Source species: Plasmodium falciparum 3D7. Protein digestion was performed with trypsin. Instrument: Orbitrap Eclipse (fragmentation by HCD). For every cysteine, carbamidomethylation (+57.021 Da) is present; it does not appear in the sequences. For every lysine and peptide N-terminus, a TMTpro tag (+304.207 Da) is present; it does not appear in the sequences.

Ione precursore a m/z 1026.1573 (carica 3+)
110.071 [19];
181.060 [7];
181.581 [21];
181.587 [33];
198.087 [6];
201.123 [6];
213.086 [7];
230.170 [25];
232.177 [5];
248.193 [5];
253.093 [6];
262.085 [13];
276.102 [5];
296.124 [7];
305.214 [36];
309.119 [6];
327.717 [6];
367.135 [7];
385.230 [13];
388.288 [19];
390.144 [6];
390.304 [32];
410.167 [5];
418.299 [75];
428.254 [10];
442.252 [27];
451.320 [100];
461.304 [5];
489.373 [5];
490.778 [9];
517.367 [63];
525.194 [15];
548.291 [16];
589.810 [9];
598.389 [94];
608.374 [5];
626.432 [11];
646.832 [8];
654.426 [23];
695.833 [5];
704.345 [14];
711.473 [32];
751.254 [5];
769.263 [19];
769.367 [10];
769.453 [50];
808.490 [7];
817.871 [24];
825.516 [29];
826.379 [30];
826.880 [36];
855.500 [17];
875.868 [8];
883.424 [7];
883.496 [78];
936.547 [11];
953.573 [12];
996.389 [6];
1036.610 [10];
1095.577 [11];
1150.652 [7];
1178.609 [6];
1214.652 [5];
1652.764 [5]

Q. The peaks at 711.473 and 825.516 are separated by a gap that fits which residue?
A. It works out to 114.043, which fits asparagine (N) (residue mass 114.043).

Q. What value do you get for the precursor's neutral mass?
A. That works out to 3075.450 Da: (m/z − 1.00728) × 3.

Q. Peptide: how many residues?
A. Its length is 20 residues.

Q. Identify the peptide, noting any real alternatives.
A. IVHDNPDT(+79.97)NDEDINM(+15.99)QNLFK 0.99

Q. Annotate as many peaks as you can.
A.
  110.071 imm. H
  213.086 internal PD
  253.093 internal HD
  262.085 internal NM(+15.99)
  276.102 internal M(+15.99)Q
  305.214 whole tag
  327.717 b_3^2
  367.135 internal HDN
  385.230 b_4^2
  390.144 internal NM(+15.99)Q
  390.304 a_1
  418.299 b_1
  442.252 b_5^2
  451.320 y_1
  489.373 a_2
  490.778 b_6^2
  517.367 b_2
  548.291 b_7^2
  589.810 b_8-H3PO4^2
  598.389 y_2
  626.432 a_3
  646.832 b_9-H3PO4^2
  654.426 b_3
  704.345 b_10-H3PO4^2
  711.473 y_3
  769.453 b_4
  808.490 y_4-NH3
  825.516 y_4
  826.379 b_12-H3PO4^2
  826.880 b_12-H3PO4^2 isotope
  855.500 a_5
  883.496 b_5
  936.547 y_5-NH3
  953.573 y_5
  1036.610 y_6-CH4SO
  1095.577 b_7
  1150.652 y_7-CH4SO
  1178.609 b_8-H3PO4
  1214.652 y_7

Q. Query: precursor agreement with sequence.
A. Calc. m/z 1026.1575, error -0.2 ppm.

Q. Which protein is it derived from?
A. eIF3h C-terminal domain-containing protein (PF3D7_1419700, Q8ILQ3), residues 446 to 465.

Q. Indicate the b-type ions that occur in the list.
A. b1, b2, b3, b4, b5, b6 and b7.